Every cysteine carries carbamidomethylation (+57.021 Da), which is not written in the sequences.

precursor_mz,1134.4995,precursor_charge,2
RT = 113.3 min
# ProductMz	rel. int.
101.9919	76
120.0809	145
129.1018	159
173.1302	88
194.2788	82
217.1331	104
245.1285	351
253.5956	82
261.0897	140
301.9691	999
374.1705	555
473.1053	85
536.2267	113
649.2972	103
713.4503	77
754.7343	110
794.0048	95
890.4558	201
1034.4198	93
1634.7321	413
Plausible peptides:
- EMPFEPDSCVWGALLNSCR (confidence 0.90)
Formula: C97H146N26O31S3; Monoisotopic mass: 2266.9809 Da; Precursor error: +1.5 ppm; Bonds covered: 5 of 18; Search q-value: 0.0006; Neutral mass: 2266.984 Da; Order taken from the database: E1-M2, P3-E5, P6-W11, G12-L14, N16-R19
What each peak is: immonium F 120.0809; b2 261.0897; int. PFE 374.1705; y4 536.2267; y5 649.2972; y8 890.4558; y14 1634.7321

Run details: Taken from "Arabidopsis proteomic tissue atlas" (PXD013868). The sample was sourced from Arabidopsis thaliana. Recorded for this sample: strain: Columbia-0; genotype: wild type. Digestion: trypsin. Instrument and fragmentation method: Q Exactive HF, HCD.